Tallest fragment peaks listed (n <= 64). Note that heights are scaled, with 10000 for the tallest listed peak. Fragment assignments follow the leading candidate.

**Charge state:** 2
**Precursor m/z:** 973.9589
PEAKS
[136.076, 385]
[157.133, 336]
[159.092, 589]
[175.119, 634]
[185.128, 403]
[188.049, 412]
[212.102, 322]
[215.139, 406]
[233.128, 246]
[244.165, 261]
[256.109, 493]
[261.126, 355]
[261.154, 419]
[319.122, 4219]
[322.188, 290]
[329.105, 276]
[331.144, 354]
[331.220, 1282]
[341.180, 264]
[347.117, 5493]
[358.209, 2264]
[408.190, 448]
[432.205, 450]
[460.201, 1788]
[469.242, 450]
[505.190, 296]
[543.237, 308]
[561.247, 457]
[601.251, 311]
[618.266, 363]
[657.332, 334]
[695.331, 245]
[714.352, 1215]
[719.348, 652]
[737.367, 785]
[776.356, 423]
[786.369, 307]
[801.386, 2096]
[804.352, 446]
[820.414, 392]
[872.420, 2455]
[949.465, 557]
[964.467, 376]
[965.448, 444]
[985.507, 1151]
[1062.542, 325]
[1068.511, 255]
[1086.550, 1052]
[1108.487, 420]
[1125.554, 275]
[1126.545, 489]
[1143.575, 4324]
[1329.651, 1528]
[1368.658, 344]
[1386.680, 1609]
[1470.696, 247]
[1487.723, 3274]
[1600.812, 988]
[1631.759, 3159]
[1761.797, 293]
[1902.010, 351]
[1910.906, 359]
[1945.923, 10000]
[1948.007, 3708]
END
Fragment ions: 347.117 b(2) | 1143.575 y(12) | 319.122 a(2) | 1487.723 y(15) | 872.420 y(9) | 358.209 y(3) | 801.386 y(8) | 460.201 b(3) | 1386.680 y(14) | 1329.651 y(13) | 714.352 y(7) | 985.507 y(10) | 1086.550 y(11) | 1600.812 y(16) | 159.092 imm W | 1126.545 y(12)-NH3 | 561.247 b(4) | 469.242 y(4)-NH3 | 432.205 a(3) | 804.352 b(6) | 965.448 parent-NH3(2+) | 776.356 a(6) | 261.154 y(2) | 215.139 int IT | 185.128 int LA | 618.266 b(5) | 1368.658 y(14)-H2O | 157.133 int LA-CO | 657.332 y(6) | 212.102 int PN | 543.237 b(4)-H2O | 329.105 b(2)-H2O | 1125.554 y(12)-H2O | 341.180 y(3)-NH3 | 1470.696 y(15)-NH3
Call: C(+57.02)WITGWGTLASGGNQPNK [99%]
Elemental formula: C85H127N25O26S | Calculated monoisotopic mass: 1945.9105 Da | Bonds covered: 13 of 17 | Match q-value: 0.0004 | From protein: Peptidase S1 domain-containing protein (NEMVEDRAFT_v1g227960, A7RGS8) | Neutral mass: 1945.903 Da | Order taken from the database: C1-W2, G13-Q15, N17-K18

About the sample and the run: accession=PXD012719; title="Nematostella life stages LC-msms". Species of origin: Nematostella vectensis. Proteins were digested with trypsin. The instrument in this experiment was Q Exactive. Charge deconvolution was applied to those fragments whose charge was readable.